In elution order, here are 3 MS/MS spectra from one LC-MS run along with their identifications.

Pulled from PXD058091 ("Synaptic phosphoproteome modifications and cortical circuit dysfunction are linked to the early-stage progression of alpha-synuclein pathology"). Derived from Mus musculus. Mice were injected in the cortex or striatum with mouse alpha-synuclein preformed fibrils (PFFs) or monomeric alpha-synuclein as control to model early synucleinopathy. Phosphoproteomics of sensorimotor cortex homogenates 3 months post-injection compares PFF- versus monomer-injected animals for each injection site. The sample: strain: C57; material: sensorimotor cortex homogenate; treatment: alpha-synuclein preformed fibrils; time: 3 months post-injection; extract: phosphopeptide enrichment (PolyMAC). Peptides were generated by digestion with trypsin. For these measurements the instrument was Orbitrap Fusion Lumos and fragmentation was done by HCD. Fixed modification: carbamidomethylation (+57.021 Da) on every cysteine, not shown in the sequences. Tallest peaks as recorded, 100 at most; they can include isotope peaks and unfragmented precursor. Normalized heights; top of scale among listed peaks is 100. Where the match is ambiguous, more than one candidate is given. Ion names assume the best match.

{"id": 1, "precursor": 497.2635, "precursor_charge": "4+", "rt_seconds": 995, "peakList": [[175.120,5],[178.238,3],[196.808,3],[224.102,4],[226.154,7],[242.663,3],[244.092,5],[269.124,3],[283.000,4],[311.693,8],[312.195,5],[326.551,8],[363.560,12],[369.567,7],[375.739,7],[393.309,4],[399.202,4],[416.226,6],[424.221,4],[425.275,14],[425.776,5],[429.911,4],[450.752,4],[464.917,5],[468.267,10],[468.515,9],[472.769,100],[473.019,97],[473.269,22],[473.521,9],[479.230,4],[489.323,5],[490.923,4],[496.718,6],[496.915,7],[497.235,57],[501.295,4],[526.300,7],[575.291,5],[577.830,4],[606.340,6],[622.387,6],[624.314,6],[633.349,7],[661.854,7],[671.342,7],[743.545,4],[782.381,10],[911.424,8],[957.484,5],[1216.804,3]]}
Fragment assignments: 175.120 y1 +R | 622.387 y5 | 311.693 y5^2+ | 375.739 y6^2+ +K | 425.275 y7^2+ +V | 489.323 y8^2+ +K | 326.551 y8^3+ | 369.567 y9^3+ +E | 782.381 b8-H3PO4 | 911.424 b9-H3PO4 | 472.769 precursor-H3PO4^4+ | 226.154 internal KP | 312.195 y5^2+ iso1 | 425.776 y7^2+ iso1 | 473.019 precursor-H3PO4^4+ iso1 | 473.269 precursor-H3PO4^4+ iso2 | 473.521 precursor-H3PO4^4+ iso3
Call: AGLREGS[+79.9663]EEKVKPPRPR
Posterior probability: 0.90
Theoretical neutral mass: 1985.0208 Da

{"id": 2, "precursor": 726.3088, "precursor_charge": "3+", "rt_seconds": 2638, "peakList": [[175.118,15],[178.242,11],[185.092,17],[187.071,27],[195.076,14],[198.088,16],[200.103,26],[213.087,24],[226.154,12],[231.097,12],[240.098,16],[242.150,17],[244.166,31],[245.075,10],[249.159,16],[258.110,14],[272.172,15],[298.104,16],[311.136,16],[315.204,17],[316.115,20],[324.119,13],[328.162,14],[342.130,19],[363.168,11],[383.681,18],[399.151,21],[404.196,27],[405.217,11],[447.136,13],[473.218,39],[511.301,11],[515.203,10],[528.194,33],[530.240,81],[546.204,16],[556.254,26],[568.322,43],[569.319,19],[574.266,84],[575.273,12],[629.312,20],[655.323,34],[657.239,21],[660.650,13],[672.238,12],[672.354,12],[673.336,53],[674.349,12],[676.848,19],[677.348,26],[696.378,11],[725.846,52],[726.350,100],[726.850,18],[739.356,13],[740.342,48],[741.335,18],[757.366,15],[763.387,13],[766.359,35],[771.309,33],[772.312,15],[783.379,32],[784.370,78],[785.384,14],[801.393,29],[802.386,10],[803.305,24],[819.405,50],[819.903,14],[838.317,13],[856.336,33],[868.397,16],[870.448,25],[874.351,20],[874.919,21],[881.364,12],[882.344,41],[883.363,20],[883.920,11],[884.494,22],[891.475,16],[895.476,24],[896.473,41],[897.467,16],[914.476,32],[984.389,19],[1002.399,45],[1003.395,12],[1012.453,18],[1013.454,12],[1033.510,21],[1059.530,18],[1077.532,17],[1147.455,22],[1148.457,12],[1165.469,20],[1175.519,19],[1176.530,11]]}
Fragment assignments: 244.166 y2 +PK | 404.196 y3 +C | 672.238 y5 +TS[+79.9663] | 771.309 y6 +V | 1012.453 y8 +LQ | 1175.519 y9 +Y | 231.097 b2 +ET | 546.204 b5 +EGE | 803.305 b7 +EQ | 1002.399 b9 +AQ | 1165.469 b10 +Y | 226.154 y2-H2O | 473.218 y4-H3PO4 | 574.266 y5-H3PO4 | 673.336 y6-H3PO4 | 801.393 y7-H3PO4 | 881.364 y7-H2O | 882.344 y7-NH3 | 914.476 y8-H3PO4 | 1077.532 y9-H3PO4 | 213.087 b2-H2O | 342.130 b3-H2O | 399.151 b4-H2O | 528.194 b5-H2O | 657.239 b6-H2O | 856.336 b8-H2O | 984.389 b9-H2O | 1147.455 b10-H2O | 298.104 internal EGE-H2O | 316.115 internal EGE | 328.162 internal QAQ | 363.168 internal AQY | 575.273 y5-H3PO4 iso1 | 772.312 y6 iso1 | 1003.395 b9 iso1 | 1013.454 y8 iso1 | 1148.457 b10-H2O iso1 | 1176.530 y9 iso1
Call: ETEGEEQAQYLQVTS[+79.9663]CPK
Posterior probability: 0.98
Theoretical neutral mass: 2175.9031 Da

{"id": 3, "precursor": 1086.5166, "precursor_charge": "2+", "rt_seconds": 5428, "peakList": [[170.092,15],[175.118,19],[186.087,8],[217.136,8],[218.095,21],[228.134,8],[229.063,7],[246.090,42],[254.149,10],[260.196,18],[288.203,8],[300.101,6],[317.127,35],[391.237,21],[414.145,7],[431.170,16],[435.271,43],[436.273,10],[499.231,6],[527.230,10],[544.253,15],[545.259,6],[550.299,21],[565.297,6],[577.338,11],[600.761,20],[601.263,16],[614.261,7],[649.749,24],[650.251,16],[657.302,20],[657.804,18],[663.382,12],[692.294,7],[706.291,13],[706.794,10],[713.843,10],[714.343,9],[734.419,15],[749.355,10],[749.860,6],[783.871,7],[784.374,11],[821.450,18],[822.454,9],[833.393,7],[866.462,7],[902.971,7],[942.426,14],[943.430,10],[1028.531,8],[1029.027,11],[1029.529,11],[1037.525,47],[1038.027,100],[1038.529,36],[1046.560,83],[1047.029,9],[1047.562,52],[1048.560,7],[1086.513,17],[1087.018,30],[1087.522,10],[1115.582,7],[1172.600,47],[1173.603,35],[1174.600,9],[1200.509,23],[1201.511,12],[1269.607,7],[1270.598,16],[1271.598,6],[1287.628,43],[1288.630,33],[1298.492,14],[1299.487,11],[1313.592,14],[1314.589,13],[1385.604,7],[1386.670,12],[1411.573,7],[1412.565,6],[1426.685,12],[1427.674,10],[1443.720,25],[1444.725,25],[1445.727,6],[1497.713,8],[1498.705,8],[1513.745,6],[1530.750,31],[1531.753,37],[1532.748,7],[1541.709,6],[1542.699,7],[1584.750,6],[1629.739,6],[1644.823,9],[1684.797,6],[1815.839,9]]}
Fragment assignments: 260.196 y2 +IK | 391.237 y3 +M | 577.338 y5 +SV | 1298.492 b11 | 649.749 b11^2+ | 1411.573 b12 +I | 706.291 b12^2+ | 1115.582 y10-NH3 | 942.426 b9-H3PO4 | 1200.509 b11-H3PO4 | 600.761 b11-H3PO4^2+ | 1313.592 b12-H3PO4 | 657.302 b12-H3PO4^2+ | 1426.685 b13-H3PO4 | 713.843 b13-H3PO4^2+ | 1497.713 b14-H3PO4 | 749.355 b14-H3PO4^2+ | 1584.750 b15-H3PO4 | 1037.525 precursor-H3PO4^2+ | 1086.513 precursor^2+ | 601.263 b11-H3PO4^2+ iso1 | 650.251 b11^2+ iso1 | 657.804 b12-H3PO4^2+ iso1 | 706.794 b12^2+ iso1 | 714.343 b13-H3PO4^2+ iso1 | 749.860 b14-H3PO4^2+ iso1 | 943.430 b9-H3PO4 iso1 | 1038.027 precursor-H3PO4^2+ iso1 | 1038.529 precursor-H3PO4^2+ iso2 | 1087.018 precursor^2+ iso1 | 1087.522 precursor^2+ iso2 | 1201.511 b11-H3PO4 iso1 | 1299.487 b11 iso1 | 1314.589 b12-H3PO4 iso1 | 1412.565 b12 iso1 | 1498.705 b14-H3PO4 iso1
Call: S[+79.9663]NSGRELTDEEILASVMIK
Posterior probability: 0.85
Alternatives: SNS[+79.9663]GRELTDEEILASVMIK, probability 0.05; SNSGRELT[+79.9663]DEEILASVMIK, probability 0.05
Theoretical neutral mass: 2171.0181 Da